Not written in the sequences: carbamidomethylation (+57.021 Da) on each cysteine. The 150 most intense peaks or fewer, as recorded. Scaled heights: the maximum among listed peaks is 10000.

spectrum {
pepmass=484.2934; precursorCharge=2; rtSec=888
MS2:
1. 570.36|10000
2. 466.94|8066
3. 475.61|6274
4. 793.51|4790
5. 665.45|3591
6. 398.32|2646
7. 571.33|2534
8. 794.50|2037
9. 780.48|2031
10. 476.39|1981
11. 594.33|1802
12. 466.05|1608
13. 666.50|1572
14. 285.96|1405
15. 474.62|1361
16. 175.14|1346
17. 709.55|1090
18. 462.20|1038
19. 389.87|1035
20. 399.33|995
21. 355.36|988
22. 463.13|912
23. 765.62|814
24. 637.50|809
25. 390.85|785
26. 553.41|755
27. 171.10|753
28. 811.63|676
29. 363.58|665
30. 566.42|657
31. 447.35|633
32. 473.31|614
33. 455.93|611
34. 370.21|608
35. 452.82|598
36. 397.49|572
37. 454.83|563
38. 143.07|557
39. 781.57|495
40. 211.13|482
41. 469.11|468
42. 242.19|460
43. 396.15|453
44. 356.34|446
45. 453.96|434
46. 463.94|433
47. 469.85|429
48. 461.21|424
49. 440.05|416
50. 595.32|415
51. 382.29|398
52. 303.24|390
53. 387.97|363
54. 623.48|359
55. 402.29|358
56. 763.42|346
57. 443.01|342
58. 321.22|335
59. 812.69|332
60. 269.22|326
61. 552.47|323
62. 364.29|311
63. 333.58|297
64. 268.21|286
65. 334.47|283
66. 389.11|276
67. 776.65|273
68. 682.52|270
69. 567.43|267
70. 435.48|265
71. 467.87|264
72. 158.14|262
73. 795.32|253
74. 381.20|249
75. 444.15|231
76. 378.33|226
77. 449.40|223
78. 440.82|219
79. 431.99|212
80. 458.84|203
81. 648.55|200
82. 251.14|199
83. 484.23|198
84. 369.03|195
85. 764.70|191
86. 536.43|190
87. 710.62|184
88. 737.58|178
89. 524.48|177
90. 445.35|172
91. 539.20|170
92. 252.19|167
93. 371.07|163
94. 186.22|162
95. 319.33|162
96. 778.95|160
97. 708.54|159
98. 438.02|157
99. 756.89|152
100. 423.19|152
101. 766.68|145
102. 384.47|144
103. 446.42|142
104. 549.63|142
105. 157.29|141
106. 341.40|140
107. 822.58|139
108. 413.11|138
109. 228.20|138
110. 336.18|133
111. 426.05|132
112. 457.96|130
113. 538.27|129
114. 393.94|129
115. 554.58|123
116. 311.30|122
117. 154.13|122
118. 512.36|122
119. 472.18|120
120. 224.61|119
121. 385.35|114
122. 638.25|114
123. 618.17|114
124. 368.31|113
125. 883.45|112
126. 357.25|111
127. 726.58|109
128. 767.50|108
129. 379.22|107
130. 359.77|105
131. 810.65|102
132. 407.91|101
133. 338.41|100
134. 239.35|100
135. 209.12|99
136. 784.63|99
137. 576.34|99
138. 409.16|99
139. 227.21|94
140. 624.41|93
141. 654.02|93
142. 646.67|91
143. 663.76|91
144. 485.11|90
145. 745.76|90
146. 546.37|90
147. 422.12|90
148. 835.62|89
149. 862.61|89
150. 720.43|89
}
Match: GLARPAVQR - confident
Monoisotopic mass: 966.5723 Da | Error: -0.1 ppm | Share of listed intensity explained: 48% | Cleavages seen: 7 of 8 | Precursor neutral mass: 966.572 Da | Residues whose order the peaks leave open: G1-L2
Marked peaks:
ion	m/z
y1	175.14
y2	303.24
y3	402.29
y4	473.31
y5	570.36
y5^2	285.96
b2	171.10
b3	242.19
b4	398.32
b6	566.42
b7	665.45
b8	793.51
y1-NH3	158.14
y7-NH3	780.48
a2	143.07
a7	637.50
prec-H2O^2	475.61
b4 isotope	399.33
b6 isotope	567.43
y5 isotope	571.33
b7 isotope	666.50
y7-NH3 isotope	781.57
b8 isotope	794.50

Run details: Protein digestion was performed with trypsin. Acquisition details: instrument LTQ Orbitrap Elite, fragmentation CID. Fragment m/z values are accurate only to about 0.5.